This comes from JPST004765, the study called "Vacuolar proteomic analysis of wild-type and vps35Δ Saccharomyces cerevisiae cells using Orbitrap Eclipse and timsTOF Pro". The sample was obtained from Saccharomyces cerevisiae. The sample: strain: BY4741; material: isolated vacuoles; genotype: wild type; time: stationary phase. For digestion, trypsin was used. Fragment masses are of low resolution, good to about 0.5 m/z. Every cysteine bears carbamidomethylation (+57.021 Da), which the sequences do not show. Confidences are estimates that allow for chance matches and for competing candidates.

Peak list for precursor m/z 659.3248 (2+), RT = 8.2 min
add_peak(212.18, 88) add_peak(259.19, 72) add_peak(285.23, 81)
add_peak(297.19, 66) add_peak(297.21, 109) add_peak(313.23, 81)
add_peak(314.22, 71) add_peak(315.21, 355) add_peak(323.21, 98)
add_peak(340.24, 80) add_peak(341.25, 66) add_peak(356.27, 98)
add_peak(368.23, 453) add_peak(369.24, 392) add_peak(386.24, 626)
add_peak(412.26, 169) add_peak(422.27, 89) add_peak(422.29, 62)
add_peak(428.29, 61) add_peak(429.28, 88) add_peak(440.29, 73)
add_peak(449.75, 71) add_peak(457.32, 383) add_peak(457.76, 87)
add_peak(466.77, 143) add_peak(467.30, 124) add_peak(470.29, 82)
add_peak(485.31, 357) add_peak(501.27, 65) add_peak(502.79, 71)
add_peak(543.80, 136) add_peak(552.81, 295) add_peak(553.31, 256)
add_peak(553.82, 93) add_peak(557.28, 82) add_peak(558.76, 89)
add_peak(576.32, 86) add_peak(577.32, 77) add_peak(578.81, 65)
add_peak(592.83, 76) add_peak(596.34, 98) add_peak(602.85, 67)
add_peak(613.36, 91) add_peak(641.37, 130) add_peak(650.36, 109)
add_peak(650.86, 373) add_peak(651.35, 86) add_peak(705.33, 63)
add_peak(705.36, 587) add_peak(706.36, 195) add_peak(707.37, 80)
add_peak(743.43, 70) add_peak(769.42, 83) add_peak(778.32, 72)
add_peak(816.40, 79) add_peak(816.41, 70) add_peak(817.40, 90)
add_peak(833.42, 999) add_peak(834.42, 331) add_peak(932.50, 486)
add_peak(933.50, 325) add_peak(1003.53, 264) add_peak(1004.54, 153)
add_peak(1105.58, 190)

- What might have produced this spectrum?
  GGVTAVQEM[Oxidation]QGPK (confidence 0.99)

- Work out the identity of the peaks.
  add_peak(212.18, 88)[?] add_peak(259.19, 72)[?] add_peak(285.23, 81)[?]
add_peak(297.19, 66)[?] add_peak(297.21, 109)[b4-H2O] add_peak(313.23, 81)[?]
add_peak(314.22, 71)[?] add_peak(315.21, 355)[b4] add_peak(323.21, 98)[?]
add_peak(340.24, 80)[?] add_peak(341.25, 66)[?] add_peak(356.27, 98)[?]
add_peak(368.23, 453)[b5-H2O] add_peak(369.24, 392)[?] add_peak(386.24, 626)[b5]
add_peak(412.26, 169)[y4-NH3] add_peak(422.27, 89)[?] add_peak(422.29, 62)[?]
add_peak(428.29, 61)[?] add_peak(429.28, 88)[y4] add_peak(440.29, 73)[?]
add_peak(449.75, 71)[?] add_peak(457.32, 383)[?] add_peak(457.76, 87)[?]
add_peak(466.77, 143)[y8²⁺] add_peak(467.30, 124)[b6-H2O] add_peak(470.29, 82)[?]
add_peak(485.31, 357)[b6] add_peak(501.27, 65)[?] add_peak(502.79, 71)[?]
add_peak(543.80, 136)[?] add_peak(552.81, 295)[y10²⁺] add_peak(553.31, 256)[?]
add_peak(553.82, 93)[?] add_peak(557.28, 82)[?] add_peak(558.76, 89)[?]
add_peak(576.32, 86)[y5] add_peak(577.32, 77)[?] add_peak(578.81, 65)[?]
add_peak(592.83, 76)[?] add_peak(596.34, 98)[b7-NH3] add_peak(602.85, 67)[?]
add_peak(613.36, 91)[b7] add_peak(641.37, 130)[?] add_peak(650.36, 109)[parent-H2O²⁺]
add_peak(650.86, 373)[?] add_peak(651.35, 86)[?] add_peak(705.33, 63)[?]
add_peak(705.36, 587)[y6] add_peak(706.36, 195)[y6 13C] add_peak(707.37, 80)[?]
add_peak(743.43, 70)[?] add_peak(769.42, 83)[?] add_peak(778.32, 72)[?]
add_peak(816.40, 79)[y7-NH3] add_peak(816.41, 70)[?] add_peak(817.40, 90)[?]
add_peak(833.42, 999)[y7] add_peak(834.42, 331)[y7 13C] add_peak(932.50, 486)[y8]
add_peak(933.50, 325)[y8 13C] add_peak(1003.53, 264)[y9] add_peak(1004.54, 153)[y9 13C]
add_peak(1105.58, 190)[?]

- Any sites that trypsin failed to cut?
  Zero.

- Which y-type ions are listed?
  y4, y5, y6, y7, y8, y9 and y10.

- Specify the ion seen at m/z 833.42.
  What appears at m/z 833.42 is y7, namely the last 7 residues (QEMQGPK), charge 1+.

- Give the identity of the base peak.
  m/z 833.42 = y7; the last 7 residues (QEMQGPK), charge 1+.